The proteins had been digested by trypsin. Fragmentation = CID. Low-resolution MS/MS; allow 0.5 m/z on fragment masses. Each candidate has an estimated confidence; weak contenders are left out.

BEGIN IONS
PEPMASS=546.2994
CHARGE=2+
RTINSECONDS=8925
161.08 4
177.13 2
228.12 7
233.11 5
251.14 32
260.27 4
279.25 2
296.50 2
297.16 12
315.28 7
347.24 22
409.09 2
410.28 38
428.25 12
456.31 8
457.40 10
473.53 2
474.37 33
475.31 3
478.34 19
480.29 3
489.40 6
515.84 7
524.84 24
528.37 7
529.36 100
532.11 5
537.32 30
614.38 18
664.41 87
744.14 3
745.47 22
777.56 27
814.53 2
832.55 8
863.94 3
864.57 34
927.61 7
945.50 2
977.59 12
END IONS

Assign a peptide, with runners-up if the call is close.
(+43.01)-ALSIWMSLK
Assignment confidence: highly likely

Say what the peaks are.
260.27,y2
347.24,y3
478.34,y4
664.41,y5
777.56,y6
864.57,y7
977.59,y8
489.40,y8++
228.12,b2
315.28,b3
428.25,b4
614.38,b5
745.47,b6
832.55,b7
945.50,b8
480.29,y8-H2O++
297.16,b3-H2O
410.28,b4-H2O
814.53,b7-H2O
927.61,b8-H2O
537.32,p-H2O++

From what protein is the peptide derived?
Cryptic catabolic NAD-specific glutamate dehydrogenase GudB (gudB, P50735), residues 99 to 107.

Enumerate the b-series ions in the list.
b2, b3, b4, b5, b6, b7 and b8.

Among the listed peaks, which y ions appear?
y2, y3, y4, y5, y6, y7 and y8.